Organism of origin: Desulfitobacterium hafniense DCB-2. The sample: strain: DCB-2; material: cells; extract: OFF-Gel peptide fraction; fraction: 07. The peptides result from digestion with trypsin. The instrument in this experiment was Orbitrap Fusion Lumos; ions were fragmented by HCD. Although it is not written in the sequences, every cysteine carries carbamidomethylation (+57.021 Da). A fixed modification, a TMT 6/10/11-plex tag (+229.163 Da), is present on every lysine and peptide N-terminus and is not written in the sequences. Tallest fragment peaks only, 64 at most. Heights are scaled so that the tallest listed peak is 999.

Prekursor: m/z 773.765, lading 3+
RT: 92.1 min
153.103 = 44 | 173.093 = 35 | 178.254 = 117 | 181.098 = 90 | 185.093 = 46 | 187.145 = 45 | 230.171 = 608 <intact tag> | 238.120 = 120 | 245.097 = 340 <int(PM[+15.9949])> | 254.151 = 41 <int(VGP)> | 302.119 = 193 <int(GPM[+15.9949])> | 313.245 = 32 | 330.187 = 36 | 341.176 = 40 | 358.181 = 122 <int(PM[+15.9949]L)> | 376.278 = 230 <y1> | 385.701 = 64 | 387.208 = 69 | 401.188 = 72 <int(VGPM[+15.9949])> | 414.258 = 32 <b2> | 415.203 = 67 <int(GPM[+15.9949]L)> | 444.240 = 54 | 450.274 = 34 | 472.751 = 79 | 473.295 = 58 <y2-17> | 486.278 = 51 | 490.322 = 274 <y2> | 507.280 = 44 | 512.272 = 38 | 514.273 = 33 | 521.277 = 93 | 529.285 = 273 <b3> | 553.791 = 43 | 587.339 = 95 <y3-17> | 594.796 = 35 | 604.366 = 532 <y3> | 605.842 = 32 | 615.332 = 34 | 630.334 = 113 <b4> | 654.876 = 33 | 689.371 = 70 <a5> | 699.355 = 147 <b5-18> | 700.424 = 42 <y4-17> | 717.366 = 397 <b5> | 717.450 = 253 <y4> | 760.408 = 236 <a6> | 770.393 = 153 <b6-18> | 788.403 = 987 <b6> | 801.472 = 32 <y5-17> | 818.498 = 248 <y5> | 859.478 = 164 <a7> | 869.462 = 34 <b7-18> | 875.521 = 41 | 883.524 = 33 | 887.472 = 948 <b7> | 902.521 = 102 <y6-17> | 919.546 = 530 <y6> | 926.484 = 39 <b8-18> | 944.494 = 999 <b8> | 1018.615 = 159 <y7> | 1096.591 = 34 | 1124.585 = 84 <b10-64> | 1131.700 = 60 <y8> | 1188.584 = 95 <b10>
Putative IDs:
- PSDTSAVGPM[+15.9949]LVTTLNNK (98%)
Modifications: oxidation on M10
Cleavages seen: 15 of 17
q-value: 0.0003
Protein: Urocanate reductase (Dhaf_4309, B8FUP4)
Position in protein: 164-181
Measured neutral mass: 2318.273 Da
Residues the ladder does not order: P1-S2, P9-M10